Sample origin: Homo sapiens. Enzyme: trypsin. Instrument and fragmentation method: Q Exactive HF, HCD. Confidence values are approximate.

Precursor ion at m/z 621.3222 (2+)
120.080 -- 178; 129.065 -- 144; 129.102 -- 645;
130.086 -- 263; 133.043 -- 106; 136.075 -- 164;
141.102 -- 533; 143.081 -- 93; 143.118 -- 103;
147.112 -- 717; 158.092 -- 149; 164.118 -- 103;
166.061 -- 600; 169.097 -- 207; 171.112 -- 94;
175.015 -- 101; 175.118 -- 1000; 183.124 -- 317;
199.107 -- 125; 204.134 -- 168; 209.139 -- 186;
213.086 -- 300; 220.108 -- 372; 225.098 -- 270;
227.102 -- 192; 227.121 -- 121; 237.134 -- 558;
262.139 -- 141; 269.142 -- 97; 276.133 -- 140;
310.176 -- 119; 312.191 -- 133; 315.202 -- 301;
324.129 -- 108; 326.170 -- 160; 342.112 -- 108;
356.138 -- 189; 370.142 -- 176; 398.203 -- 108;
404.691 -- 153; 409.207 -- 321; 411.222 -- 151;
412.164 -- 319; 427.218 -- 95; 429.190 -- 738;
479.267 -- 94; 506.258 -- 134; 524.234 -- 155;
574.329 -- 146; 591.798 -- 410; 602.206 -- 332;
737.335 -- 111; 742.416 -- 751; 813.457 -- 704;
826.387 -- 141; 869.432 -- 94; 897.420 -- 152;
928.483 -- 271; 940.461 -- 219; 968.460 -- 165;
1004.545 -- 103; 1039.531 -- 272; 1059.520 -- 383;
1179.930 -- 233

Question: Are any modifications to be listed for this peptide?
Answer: Yes, it is modified: an acetaldehyde adduct on the N-terminus.

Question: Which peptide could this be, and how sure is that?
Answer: (+26)-RMDAPASAAAVR
ID confidence: 0.90
Not ruled out: none

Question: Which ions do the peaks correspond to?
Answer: 158.092 (y(1)-NH3), 175.118 (y(1)), 183.124 (b(1)), 398.203 (int PASAA), 404.691 (b(8)-H2O++), 412.164 (b(3)-NH3), 429.190 (b(3)), 574.329 (y(6)), 737.335 (b(7)-H2O), 742.416 (y(8)), 813.457 (y(9)), 826.387 (b(8)), 869.432 (a(9)), 897.420 (b(9)), 928.483 (y(10)), 940.461 (a(10)), 968.460 (b(10)), 1059.520 (y(11))

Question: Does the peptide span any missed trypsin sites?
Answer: Total missed: 1 (after R1).